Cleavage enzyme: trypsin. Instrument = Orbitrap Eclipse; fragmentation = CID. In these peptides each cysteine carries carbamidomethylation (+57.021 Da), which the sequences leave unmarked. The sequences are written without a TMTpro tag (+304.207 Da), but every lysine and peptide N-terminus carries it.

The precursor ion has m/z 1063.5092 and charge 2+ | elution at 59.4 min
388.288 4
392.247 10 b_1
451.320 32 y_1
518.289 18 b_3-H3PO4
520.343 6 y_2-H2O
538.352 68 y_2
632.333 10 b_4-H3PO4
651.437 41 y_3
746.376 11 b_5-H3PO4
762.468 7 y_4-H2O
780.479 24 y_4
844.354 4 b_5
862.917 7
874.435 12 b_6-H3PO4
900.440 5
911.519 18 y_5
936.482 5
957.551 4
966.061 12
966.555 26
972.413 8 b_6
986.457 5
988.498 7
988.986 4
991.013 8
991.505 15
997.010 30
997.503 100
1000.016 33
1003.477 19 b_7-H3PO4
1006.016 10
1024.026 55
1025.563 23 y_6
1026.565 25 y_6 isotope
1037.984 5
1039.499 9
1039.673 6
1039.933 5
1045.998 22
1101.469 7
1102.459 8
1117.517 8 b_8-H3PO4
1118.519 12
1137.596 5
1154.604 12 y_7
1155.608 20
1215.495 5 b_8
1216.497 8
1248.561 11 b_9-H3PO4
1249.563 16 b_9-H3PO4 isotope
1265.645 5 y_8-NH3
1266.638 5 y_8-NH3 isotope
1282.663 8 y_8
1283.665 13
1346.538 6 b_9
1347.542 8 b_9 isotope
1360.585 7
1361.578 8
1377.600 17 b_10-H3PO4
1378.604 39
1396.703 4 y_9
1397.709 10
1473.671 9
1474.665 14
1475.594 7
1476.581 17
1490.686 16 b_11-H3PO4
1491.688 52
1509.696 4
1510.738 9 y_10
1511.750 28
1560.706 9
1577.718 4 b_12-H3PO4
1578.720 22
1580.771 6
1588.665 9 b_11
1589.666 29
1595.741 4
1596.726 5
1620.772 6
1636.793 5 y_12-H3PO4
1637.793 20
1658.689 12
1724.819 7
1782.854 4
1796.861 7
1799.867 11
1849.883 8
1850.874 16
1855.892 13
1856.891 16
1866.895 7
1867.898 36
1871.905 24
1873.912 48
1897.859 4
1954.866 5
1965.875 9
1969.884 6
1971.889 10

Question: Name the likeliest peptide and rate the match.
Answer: SGS(ph)NNQENMEISK
Certainty: 0.98

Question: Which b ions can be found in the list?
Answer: b1, b5, b6, b8, b9 and b11.